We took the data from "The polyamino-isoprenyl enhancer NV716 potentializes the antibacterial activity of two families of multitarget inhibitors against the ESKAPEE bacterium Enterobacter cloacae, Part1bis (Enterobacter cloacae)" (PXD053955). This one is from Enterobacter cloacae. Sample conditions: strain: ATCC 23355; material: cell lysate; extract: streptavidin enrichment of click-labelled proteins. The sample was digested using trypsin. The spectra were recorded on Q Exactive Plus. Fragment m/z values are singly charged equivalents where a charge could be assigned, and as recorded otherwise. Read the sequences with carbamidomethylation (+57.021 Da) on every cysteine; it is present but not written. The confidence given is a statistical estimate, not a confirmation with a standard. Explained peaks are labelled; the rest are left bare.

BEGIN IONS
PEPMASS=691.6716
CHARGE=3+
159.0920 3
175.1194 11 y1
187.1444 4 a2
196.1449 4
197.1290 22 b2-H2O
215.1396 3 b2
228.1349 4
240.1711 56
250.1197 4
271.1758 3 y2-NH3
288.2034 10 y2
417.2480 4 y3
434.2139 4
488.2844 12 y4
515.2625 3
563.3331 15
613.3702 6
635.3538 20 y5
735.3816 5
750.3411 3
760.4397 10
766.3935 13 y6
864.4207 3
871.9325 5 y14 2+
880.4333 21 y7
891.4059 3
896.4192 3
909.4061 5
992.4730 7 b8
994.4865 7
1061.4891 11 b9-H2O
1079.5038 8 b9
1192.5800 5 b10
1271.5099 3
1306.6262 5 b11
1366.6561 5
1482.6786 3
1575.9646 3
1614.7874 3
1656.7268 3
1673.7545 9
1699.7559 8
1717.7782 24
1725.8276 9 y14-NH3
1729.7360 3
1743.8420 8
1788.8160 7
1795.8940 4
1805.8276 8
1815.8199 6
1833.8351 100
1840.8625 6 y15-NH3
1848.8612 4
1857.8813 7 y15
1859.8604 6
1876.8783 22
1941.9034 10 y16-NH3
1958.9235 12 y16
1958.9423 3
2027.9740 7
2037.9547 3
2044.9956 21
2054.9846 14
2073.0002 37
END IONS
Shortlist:
1) ITDYRDVESLNMFAELR selected as M+1 - 0.90
Modified residues: none; Formula: C90H142N24O30S; Calculated monoisotopic mass: 2071.0044 Da; Bonds covered: 12 of 16; Neutral mass: 2071.993 Da (M+1 peak); Order not shown by the fragments: Y4-E8